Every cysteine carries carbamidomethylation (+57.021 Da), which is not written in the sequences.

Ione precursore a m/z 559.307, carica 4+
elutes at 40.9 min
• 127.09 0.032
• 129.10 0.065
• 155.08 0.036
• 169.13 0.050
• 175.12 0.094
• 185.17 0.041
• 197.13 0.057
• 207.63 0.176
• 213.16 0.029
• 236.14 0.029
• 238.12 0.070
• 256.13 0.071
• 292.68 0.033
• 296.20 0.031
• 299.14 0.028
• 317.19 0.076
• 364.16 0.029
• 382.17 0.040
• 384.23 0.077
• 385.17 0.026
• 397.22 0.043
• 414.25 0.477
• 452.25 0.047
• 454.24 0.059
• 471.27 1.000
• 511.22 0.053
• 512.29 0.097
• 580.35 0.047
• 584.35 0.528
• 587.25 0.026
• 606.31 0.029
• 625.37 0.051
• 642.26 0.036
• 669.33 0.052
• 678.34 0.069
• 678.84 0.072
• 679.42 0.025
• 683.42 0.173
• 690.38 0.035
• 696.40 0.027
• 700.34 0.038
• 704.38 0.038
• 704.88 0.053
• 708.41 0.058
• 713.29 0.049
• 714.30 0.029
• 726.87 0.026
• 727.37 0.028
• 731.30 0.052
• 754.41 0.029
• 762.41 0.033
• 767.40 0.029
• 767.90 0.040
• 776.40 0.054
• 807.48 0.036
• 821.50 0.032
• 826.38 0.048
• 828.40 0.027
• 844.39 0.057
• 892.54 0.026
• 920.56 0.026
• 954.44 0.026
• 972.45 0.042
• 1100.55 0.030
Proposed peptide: SGPGTEMALGAKPSAPVVLGPAAR [very strong, 99%]
Molecular formula: C97H164N28O30S | Bond coverage: 13 of 23 | Protein match: Signal-regulatory protein gamma (SIRPG, Q9P1W8) | Observed mass: 2233.199 Da | Residues the ladder does not order: S1-G4, T5-A8, G10-A11, P13-A15
Peak identities:
  175.12 y1 +R
  317.19 y3 +AA
  414.25 y4 +P
  207.63 y4++
  471.27 y5 +G
  236.14 y5++
  584.35 y6 +L
  292.68 y6++
  683.42 y7 +V
  299.14 b4
  731.30 b8
  844.39 b9 +L
  972.45 b11 +GA
  1100.55 b12 +K
  678.34 b15++ +PSA
  726.87 b16++ +P
  776.40 b17++ +V
  397.22 y4-NH3
  454.24 y5-NH3
  382.17 b5-H2O
  511.22 b6-H2O
  642.26 b7-H2O
  826.38 b9-H2O
  954.44 b11-H2O
  669.33 b15-H2O++
  767.40 b17-H2O++
  127.09 internal-GP-CO
  155.08 internal-GP
  169.13 internal-PV-CO
  185.17 internal-VL-CO
  197.13 internal-PV
  213.16 internal-VL
  238.12 internal-PGT-H2O
  256.13 internal-PGT
  296.20 internal-PVV
  384.23 internal-AKPS
  385.17 internal-PGTE
  452.25 internal-PSAPV
  587.25 internal-PGTEMA
  678.84 b15++ isotope
  727.37 b16++ isotope
  767.90 b17-H2O++ isotope

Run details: Species sampled: Homo sapiens. Proteolysis was carried out with trypsin. Precursors were fragmented using HCD.